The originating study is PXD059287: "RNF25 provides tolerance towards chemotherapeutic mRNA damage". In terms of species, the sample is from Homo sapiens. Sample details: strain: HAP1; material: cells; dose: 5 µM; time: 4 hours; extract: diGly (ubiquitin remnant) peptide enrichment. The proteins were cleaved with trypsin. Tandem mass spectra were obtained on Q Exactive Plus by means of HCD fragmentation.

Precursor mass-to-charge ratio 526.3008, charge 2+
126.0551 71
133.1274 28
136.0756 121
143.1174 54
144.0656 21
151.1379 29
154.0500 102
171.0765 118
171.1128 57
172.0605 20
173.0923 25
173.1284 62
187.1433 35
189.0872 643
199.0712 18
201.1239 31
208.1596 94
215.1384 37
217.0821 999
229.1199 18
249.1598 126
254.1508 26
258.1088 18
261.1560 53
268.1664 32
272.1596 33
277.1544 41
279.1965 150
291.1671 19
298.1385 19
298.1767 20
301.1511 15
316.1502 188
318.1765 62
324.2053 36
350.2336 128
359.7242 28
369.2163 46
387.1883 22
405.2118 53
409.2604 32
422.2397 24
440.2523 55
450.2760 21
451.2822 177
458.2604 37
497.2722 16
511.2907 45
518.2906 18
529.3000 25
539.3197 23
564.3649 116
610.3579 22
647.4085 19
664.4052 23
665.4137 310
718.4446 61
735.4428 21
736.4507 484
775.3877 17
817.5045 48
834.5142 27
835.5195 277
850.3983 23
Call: SEVATLTAAGK(+4), very high
PTMs: a SILAC label on K11 | Formula: C44H74[2H]4N12O17 | Theoretical neutral mass: 1050.5859 Da | Mass error: +1.1 ppm | Explained intensity: 75% | Bonds covered: 9 of 10 | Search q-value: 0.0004 | From protein: ATP synthase F(1) complex subunit gamma, mitochondrial (ATP5F1C, P36542) | Location: 116-126 | Species: Homo sapiens
Peaks accounted for:
- y1-H2O+, 133.1274
- int(VA-CO), 143.1174
- y1+, 151.1379
- int(VA), 171.1128
- int(AT), 173.0923
- int(TL-CO), 187.1433
- a2+, 189.0872
- b2-H2O+, 199.0712
- int(EV-CO), 201.1239
- y2+, 208.1596
- int(TL), 215.1384
- b2+, 217.0821
- int(EV), 229.1199
- int(VAT-H2O), 254.1508
- int(VAT), 272.1596
- y3+, 279.1965
- b3-H2O+, 298.1385
- int(TAAG), 301.1511
- b3+, 316.1502
- y7-H2O++, 324.2053
- y4+, 350.2336
- y8-H2O++, 359.7242
- b4+, 387.1883
- y9-H2O++, 409.2604
- y5+, 451.2822
- y6+, 564.3649
- y7-H2O+, 647.4085
- y7+, 665.4137
- y8-H2O+, 718.4446
- y8+, 736.4507
- y9-H2O+, 817.5045
- y9+, 835.5195